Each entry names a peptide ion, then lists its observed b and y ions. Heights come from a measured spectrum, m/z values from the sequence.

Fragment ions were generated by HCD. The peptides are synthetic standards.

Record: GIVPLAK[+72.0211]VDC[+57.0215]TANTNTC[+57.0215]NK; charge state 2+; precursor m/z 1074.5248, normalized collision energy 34
#1 m/z = 171.113, rel = 100, assignment = b2+
#2 m/z = 1298.510, rel = 60, assignment = y11+
#3 m/z = 270.181, rel = 42, assignment = b3+
#4 m/z = 261.156, rel = 35, assignment = y2+
#5 m/z = 367.234, rel = 21, assignment = b4+
#6 m/z = 751.471, rel = 20, assignment = b7+
#7 m/z = 551.355, rel = 15, assignment = b6+
#8 m/z = 147.113, rel = 13, assignment = y1+
#9 m/z = 1977.937, rel = 7, assignment = y17+

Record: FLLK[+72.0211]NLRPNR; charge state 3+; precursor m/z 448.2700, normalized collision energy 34
#1 m/z = 541.825, rel = 100, assignment = y8++
#2 m/z = 542.316, rel = 67, assignment = y4+
#3 m/z = 598.367, rel = 41, assignment = y9++
#4 m/z = 485.283, rel = 27, assignment = y7++
#5 m/z = 386.215, rel = 13, assignment = y3+
#6 m/z = 175.119, rel = 11, assignment = y1+
#7 m/z = 261.160, rel = 7, assignment = b2+
#8 m/z = 385.225, rel = 5, assignment = y6++
#9 m/z = 328.204, rel = 2, assignment = y5++
#10 m/z = 769.443, rel = 1, assignment = y6+
#11 m/z = 969.559, rel = 1, assignment = y7+
#12 m/z = 289.162, rel = 1, assignment = y2+
#13 m/z = 271.662, rel = 1, assignment = y4++
#14 m/z = 655.400, rel = 1, assignment = y5+

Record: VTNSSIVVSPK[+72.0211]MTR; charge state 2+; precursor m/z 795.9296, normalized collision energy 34
#1 m/z = 989.545, rel = 100, assignment = y8+
#2 m/z = 890.476, rel = 79, assignment = y7+
#3 m/z = 791.408, rel = 74, assignment = y6+
#4 m/z = 1102.629, rel = 45, assignment = y9+
#5 m/z = 175.119, rel = 35, assignment = y1+
#6 m/z = 704.376, rel = 29, assignment = y5+
#7 m/z = 1189.661, rel = 27, assignment = y10+
#8 m/z = 201.123, rel = 24, assignment = b2+
#9 m/z = 1276.693, rel = 18, assignment = y11+
#10 m/z = 1390.736, rel = 11, assignment = y12+
#11 m/z = 315.166, rel = 7, assignment = b3+
#12 m/z = 402.198, rel = 7, assignment = b4+
#13 m/z = 602.314, rel = 5, assignment = b6+

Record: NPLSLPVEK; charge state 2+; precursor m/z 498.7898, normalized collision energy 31
#1 m/z = 472.277, rel = 100, assignment = y4+
#2 m/z = 672.393, rel = 74, assignment = y6+
#3 m/z = 441.768, rel = 28, assignment = y8++
#4 m/z = 785.477, rel = 28, assignment = y7+
#5 m/z = 147.113, rel = 19, assignment = y1+
#6 m/z = 325.187, rel = 19, assignment = b3+
#7 m/z = 585.361, rel = 18, assignment = y5+
#8 m/z = 276.155, rel = 18, assignment = y2+
#9 m/z = 212.103, rel = 15, assignment = b2+
#10 m/z = 412.219, rel = 4, assignment = b4+
#11 m/z = 375.224, rel = 3, assignment = y3+
#12 m/z = 882.529, rel = 3, assignment = y8+
#13 m/z = 236.642, rel = 1, assignment = y4++
#14 m/z = 525.303, rel = 1, assignment = b5+
#15 m/z = 721.424, rel = 1, assignment = b7+
#16 m/z = 293.184, rel = 1, assignment = y5++
#17 m/z = 850.467, rel = 1, assignment = b8+

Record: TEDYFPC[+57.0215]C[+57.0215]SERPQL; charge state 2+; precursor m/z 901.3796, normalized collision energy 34
#1 m/z = 1146.503, rel = 100, assignment = y9+
#2 m/z = 346.124, rel = 50, assignment = b3+
#3 m/z = 231.098, rel = 19, assignment = b2+
#4 m/z = 1293.571, rel = 16, assignment = y10+
#5 m/z = 1049.450, rel = 11, assignment = y8+
#6 m/z = 889.420, rel = 10, assignment = y7+
#7 m/z = 573.755, rel = 8, assignment = y9++
#8 m/z = 729.389, rel = 6, assignment = y6+
#9 m/z = 513.314, rel = 6, assignment = y4+
#10 m/z = 357.213, rel = 6, assignment = y3+
#11 m/z = 509.188, rel = 4, assignment = b4+
#12 m/z = 525.229, rel = 3, assignment = y8++
#13 m/z = 642.357, rel = 3, assignment = y5+
#14 m/z = 1456.635, rel = 3, assignment = y11+
#15 m/z = 1571.662, rel = 2, assignment = y12+
#16 m/z = 647.289, rel = 2, assignment = y10++

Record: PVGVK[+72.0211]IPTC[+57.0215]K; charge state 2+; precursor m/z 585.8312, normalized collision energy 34
#1 m/z = 197.128, rel = 100, assignment = b2+
#2 m/z = 254.150, rel = 90, assignment = b3+
#3 m/z = 553.334, rel = 69, assignment = b5+
#4 m/z = 147.113, rel = 57, assignment = y1+
#5 m/z = 666.419, rel = 38, assignment = b6+
#6 m/z = 353.218, rel = 38, assignment = b4+
#7 m/z = 974.534, rel = 22, assignment = y8+
#8 m/z = 512.778, rel = 4, assignment = b9++